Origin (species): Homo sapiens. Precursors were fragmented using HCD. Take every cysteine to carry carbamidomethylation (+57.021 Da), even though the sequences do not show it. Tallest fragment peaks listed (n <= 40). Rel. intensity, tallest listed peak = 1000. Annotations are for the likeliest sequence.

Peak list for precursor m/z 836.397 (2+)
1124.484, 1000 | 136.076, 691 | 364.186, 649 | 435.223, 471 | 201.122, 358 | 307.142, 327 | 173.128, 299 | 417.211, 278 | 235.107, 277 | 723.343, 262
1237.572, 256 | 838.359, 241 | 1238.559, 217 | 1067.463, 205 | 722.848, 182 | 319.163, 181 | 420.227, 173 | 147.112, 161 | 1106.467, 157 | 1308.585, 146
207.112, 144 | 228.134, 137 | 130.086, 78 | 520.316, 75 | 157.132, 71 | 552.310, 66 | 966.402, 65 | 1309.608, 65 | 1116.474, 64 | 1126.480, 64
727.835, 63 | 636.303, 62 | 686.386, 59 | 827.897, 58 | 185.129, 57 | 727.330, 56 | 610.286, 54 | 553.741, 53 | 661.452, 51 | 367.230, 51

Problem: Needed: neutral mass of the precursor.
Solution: 1670.779 Da; that is (m/z − 1.00728) times 2.

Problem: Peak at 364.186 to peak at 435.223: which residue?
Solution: They sit 71.037 apart, and that matches alanine (A) (residue mass 71.037).

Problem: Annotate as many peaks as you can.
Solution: 147.112 [y1], 307.142 [y2], 420.227 [y3], 636.303 [y5], 838.359 [y7], 1067.463 [y9], 1124.484 [y10], 1237.572 [y11], 201.122 [b2], 364.186 [b3], 435.223 [b4], 130.086 [y1-17], 1106.467 [y10-18], 553.741 [y10-18^2], 610.286 [y11-18^2], 727.330 [y13-18^2], 417.211 [b4-18], 173.128 [a2], 157.132 [internal AL-28], 185.129 [internal AL], 207.112 [internal YA-28], 235.107 [internal YA], 136.076 [imm. Y], 727.835 [y13-18^2+i]

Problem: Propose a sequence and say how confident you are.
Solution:
* SLYALGTQDSTDICK (0.99)

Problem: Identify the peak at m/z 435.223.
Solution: The ion observed at m/z 435.223 is b4. It represents the first 4 residues (SLYA), charge 1+.

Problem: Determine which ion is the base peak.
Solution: Assignment for m/z 1124.484: y10, i.e. the last 10 residues (GTQDSTDICK), charge 1+.

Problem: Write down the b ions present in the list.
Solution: b2, b3 and b4.

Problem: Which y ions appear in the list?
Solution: y1, y2, y3, y5, y7, y9, y10 and y11.